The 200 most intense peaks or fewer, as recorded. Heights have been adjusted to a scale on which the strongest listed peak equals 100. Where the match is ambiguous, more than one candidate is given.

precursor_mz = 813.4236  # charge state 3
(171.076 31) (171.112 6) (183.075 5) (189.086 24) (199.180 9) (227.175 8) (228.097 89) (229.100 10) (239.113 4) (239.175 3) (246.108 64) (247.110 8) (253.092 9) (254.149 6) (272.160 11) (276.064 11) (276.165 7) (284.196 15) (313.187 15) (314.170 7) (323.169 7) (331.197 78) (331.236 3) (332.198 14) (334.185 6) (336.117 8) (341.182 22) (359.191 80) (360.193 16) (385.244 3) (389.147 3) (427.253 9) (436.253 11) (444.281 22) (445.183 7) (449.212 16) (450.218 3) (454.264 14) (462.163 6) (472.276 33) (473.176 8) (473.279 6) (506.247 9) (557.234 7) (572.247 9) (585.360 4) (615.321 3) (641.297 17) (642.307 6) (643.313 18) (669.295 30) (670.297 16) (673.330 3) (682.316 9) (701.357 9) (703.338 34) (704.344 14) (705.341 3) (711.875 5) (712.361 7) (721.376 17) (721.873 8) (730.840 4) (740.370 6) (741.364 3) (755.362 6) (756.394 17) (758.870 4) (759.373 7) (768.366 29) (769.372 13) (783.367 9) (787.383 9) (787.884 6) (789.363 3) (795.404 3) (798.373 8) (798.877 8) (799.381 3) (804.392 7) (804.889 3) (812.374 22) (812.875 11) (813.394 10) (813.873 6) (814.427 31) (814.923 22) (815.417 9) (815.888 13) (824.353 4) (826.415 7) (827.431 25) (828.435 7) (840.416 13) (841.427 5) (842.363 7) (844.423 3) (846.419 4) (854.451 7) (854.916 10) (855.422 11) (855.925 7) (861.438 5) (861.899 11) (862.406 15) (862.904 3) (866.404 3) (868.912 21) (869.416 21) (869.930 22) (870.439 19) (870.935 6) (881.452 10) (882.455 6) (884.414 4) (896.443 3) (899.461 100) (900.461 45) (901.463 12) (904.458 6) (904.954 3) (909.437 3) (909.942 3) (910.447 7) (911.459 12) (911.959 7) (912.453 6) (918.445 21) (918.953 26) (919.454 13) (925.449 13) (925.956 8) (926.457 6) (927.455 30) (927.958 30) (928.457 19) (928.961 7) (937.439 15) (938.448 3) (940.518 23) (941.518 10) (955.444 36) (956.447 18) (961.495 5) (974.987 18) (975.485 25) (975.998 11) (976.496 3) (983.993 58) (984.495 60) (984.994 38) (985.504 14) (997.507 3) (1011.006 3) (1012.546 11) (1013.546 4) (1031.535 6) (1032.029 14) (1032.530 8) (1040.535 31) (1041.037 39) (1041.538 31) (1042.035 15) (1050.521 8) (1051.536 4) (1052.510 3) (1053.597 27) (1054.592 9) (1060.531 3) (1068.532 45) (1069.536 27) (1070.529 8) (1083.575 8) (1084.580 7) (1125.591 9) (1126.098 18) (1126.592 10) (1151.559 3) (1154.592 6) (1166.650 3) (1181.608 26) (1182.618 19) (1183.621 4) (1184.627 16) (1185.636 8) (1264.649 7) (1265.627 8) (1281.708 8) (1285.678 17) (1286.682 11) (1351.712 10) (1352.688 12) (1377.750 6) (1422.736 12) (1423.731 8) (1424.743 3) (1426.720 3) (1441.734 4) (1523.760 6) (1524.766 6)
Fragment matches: 171.076 b2-H2O, 171.112 int GL, 189.086 b2, 199.180 int LI-CO, 227.175 int LI, 228.097 b3-H2O, 229.100 b3-H2O M+1, 239.113 int TH, 246.108 b3, 247.110 b3 M+1, 253.092 int HD, 254.149 int TGL-H2O, 272.160 int TGL, 284.196 int GLI, 331.197 a4, 332.198 a4 M+1, 334.185 int PVH, 336.117 int DGY, 341.182 b4-H2O, 359.191 b4, 360.193 b4 M+1, 385.244 int TGLI, 444.281 a5, 449.212 int PVHD, 450.218 int PVHD M+1, 454.264 b5-H2O, 472.276 b5, 473.176 int HDGY, 473.279 b5 M+1, 585.360 b6, 669.295 int PVHDGY, 670.297 int PVHDGY M+1, 703.338 y6, 704.344 y6 M+1, 705.341 y6 M+2, 711.875 y13^2, 826.415 y16^2, 869.930 y17^2, 870.439 y17^2 M+1, 870.935 y17^2 M+2, 881.452 y8-H2O, 882.455 y8-H2O M+1, 899.461 y8, 900.461 y8 M+1, 901.463 y8 M+2, 918.445 y18-H2O^2, 918.953 y18-H2O^2 M+1, 919.454 y18-H2O^2 M+2, 927.455 y18^2, 927.958 y18^2 M+1, 928.457 y18^2 M+2, 928.961 y18^2 M+3, 974.987 y19-H2O^2, 975.485 y19-H2O^2 M+1, 983.993 y19^2, 984.495 y19^2 M+1, 984.994 y19^2 M+2, 985.504 y19^2 M+3, 1012.546 y9, 1013.546 y9 M+1, 1031.535 y20-H2O^2, 1032.029 y20-H2O^2 M+1, 1032.530 y20-H2O^2 M+2, 1040.535 y20^2, 1041.037 y20^2 M+1, 1041.538 y20^2 M+2, 1042.035 y20^2 M+3, 1083.575 y10, 1084.580 y10 M+1, 1125.591 y22^2, 1126.098 y22^2 M+1, 1126.592 y22^2 M+2, 1184.627 y11, 1185.636 y11 M+1, 1285.678 y12, 1286.682 y12 M+1, 1422.736 y13, 1423.731 y13 M+1, 1424.743 y13 M+2, 1426.720 b15, 1523.760 y14, 1524.766 y14 M+1
Best match: STGLILDSGATHTTAIPVHDGYVL [near certain, 99%]
Molecular formula: C108H172N28O36
Monoisotopic mass: 2437.2489 Da
Precursor mass error: +0.0 ppm
Backbone bonds with an ion: 15 of 23
Taxon: Homo sapiens
Order taken from the database: S1-T2, G9-A10, P17-V18, H19-L24

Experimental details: The analysed material came from Homo sapiens. The fragmentation method was HCD.